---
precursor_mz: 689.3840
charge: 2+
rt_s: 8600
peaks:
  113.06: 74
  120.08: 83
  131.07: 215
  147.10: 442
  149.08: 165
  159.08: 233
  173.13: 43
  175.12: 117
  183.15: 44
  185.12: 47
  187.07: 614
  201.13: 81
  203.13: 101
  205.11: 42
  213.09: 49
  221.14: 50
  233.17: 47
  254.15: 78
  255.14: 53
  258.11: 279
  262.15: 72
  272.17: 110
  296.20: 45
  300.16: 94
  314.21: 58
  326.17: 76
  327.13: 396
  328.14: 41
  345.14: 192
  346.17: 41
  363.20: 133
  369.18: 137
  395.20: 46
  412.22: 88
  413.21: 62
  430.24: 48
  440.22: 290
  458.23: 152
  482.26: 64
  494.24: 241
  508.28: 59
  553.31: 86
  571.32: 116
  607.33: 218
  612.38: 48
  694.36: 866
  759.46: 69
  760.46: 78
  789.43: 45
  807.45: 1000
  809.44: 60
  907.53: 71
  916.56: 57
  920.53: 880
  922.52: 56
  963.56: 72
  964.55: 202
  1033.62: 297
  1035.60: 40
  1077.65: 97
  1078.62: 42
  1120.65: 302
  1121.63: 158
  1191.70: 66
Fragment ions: y1 175.12, y2 262.15, y3 363.20, y4 494.24, y5 607.33, y6 694.36, y7 807.45, y8 920.53, y9 1033.62, y10 1120.65, y11 1191.70, b2 187.07, b3 258.11, b4 345.14, b5 458.23, b6 571.32, y7-H2O 789.43, b4-H2O 327.13, b5-H2O 440.22, b6-H2O 553.31, a2 159.08, a5 430.24, internal SL-CO 173.13, internal SL 201.13, internal SLL-H2O 296.20, internal SLL 314.21
Plausible peptides:
* DAASLLLSLMTSR - very strong, 99%
PTMs: none
Elemental formula: C58H104N16O20S
Theoretical neutral mass: 1376.7334 Da
Mass error: +14.6 ppm
Bond coverage: 11 of 12
Species: Homo sapiens
Neutral mass: 1376.753 Da
Peptide ends: one end was not made by the enzyme

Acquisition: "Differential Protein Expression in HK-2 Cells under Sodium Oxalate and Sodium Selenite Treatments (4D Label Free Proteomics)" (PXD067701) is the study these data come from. The sample material stems from Homo sapiens. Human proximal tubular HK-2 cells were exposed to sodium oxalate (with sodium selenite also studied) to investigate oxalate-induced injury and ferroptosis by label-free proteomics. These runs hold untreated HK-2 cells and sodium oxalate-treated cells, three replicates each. Recorded for this sample: strain: HK-2; material: cells. Enzyme: trypsin. Which instrument and fragmentation? Q Exactive and HCD.